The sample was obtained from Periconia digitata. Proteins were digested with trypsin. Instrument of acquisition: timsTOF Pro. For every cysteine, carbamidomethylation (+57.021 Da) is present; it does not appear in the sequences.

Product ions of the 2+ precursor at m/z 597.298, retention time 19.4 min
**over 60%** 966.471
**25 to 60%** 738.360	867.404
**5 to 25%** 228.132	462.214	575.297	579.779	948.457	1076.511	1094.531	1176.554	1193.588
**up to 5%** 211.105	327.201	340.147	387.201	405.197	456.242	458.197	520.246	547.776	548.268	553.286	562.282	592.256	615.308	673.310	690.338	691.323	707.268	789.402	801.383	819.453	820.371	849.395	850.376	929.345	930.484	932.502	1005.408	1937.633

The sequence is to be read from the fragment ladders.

A neutral mass of 1192.581 Da follows from the precursor at m/z 597.298 with charge 2+.

The y ions, taken from the C-terminus, build up from water plus a proton (19.018):
y? 405.197: +386.179 = a stretch of undetermined residues
y? 462.214: +57.017 = G
y? 575.297: +113.083 = L/I
y? 738.360: +163.063 = Y
y? 867.404: +129.044 = E
y? 966.471: +99.067 = V
y? 1094.531: +128.060 = Q
Delta mass, final y ion to intact peptide (MH+): 99.06 = V

b-ion ladder, read starting at the N-terminus, from a single proton (1.007):
b2 228.132: +227.125 = a gap that could be A + R, or L/I + N, or Q + V
b3 327.201: +99.069 = V
b4 456.242: +129.041 = E
b? 789.402: +333.160 = a gap that could be F + W
Mass difference, last b ion to MH+ minus H2O: 386.18 = a stretch of undetermined residues

These singly charged ions give only part of the sequence: VQVEYLG[386.179 Da]. I and L are not distinguished.

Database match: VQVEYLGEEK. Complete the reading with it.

The gap of 386.179 is EEK, calculated 386.180.
Whole peptide: calculated 1192.598 Da, measured 1192.581.

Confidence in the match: 99%
Marked peaks: 211.105 = b2-NH3, 228.132 = b2, 327.201 = b3, 405.197 = y3, 456.242 = b4, 462.214 = y4, 547.776 = y9^2+, 575.297 = y5, 738.360 = y6, 789.402 = b7, 849.395 = y7-H2O, 850.376 = y7-NH3, 867.404 = y7, 948.457 = y8-H2O, 966.471 = y8, 1076.511 = y9-H2O, 1094.531 = y9